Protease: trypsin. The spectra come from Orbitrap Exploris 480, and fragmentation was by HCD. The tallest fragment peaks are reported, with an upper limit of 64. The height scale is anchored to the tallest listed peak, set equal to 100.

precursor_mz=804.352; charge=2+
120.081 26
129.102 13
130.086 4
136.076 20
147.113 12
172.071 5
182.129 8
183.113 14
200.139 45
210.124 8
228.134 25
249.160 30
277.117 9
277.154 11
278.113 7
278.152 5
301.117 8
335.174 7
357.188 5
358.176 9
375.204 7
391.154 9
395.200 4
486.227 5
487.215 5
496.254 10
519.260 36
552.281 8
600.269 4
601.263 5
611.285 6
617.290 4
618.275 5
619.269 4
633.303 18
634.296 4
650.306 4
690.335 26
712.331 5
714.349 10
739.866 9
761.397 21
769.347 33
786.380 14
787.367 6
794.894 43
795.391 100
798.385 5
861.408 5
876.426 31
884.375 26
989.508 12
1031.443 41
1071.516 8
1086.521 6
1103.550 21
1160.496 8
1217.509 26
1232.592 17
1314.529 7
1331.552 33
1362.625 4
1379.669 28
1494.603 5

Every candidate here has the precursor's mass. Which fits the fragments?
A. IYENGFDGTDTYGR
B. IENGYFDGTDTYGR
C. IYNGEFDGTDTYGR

C
Number of matched b and y ions: 10 for A, 8 for B and 12 for C.

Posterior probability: 99%
Peak annotations: 120.081 -> immonium F | 136.076 -> immonium Y | 249.160 -> a2 | 277.154 -> b2 | 301.117 -> int(NGE) | 395.200 -> y3 | 496.254 -> y4 | 611.285 -> y5 | 712.331 -> y6 | 769.347 -> y7 | 884.375 -> y8 | 1031.443 -> y9 | 1160.496 -> y10 | 1217.509 -> y11 | 1314.529 -> y12-NH3 | 1331.552 -> y12 | 1494.603 -> y13